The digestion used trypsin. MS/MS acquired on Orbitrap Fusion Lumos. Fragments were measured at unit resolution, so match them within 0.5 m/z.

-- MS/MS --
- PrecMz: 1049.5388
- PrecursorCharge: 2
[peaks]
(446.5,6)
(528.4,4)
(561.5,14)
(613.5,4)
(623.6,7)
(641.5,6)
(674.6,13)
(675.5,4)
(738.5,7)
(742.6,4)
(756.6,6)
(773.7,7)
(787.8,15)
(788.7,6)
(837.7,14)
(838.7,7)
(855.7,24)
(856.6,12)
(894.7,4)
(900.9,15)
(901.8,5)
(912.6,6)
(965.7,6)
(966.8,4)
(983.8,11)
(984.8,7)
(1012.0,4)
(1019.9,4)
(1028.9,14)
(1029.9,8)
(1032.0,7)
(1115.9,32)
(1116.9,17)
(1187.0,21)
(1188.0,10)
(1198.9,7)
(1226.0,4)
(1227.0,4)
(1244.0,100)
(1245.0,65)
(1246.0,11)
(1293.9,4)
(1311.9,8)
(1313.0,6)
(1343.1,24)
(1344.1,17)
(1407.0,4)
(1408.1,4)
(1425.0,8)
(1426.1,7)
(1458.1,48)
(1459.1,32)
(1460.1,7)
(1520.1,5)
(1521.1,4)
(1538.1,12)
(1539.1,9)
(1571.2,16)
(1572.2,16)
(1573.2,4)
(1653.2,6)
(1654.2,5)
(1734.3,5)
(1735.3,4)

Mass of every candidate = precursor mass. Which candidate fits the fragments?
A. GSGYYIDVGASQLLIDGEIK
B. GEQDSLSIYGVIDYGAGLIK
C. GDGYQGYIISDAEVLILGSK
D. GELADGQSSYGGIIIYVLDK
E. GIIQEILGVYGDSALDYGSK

A, GSGYYIDVGASQLLIDGEIK.

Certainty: 99%
Peak assignments:
446.5: y(4)
561.5: y(5)
674.6: y(6)
787.8: y(7)
900.9: y(8)
1028.9: y(9)
1115.9: y(10)
1187.0: y(11)
1244.0: y(12)
1343.1: y(13)
1458.1: y(14)
1571.2: y(15)
1734.3: y(16)
528.4: b(5)
641.5: b(6)
756.6: b(7)
855.7: b(8)
912.6: b(9)
983.8: b(10)
1198.9: b(12)
1311.9: b(13)
1425.0: b(14)
1538.1: b(15)
1653.2: b(16)
1226.0: y(12)-H2O
1227.0: y(12)-NH3
623.6: b(6)-H2O
738.5: b(7)-H2O
837.7: b(8)-H2O
894.7: b(9)-H2O
965.7: b(10)-H2O
1293.9: b(13)-H2O
1407.0: b(14)-H2O
1520.1: b(15)-H2O
613.5: a(6)
675.5: y(6) isotope
788.7: y(7) isotope
856.6: b(8) isotope
901.8: y(8) isotope
966.8: b(10)-H2O isotope
984.8: b(10) isotope
1029.9: y(9) isotope
1116.9: y(10) isotope
1188.0: y(11) isotope
1245.0: y(12) isotope
1313.0: b(13) isotope
1344.1: y(13) isotope
1426.1: b(14) isotope
1459.1: y(14) isotope
1539.1: b(15) isotope
1572.2: y(15) isotope
1654.2: b(16) isotope
1735.3: y(16) isotope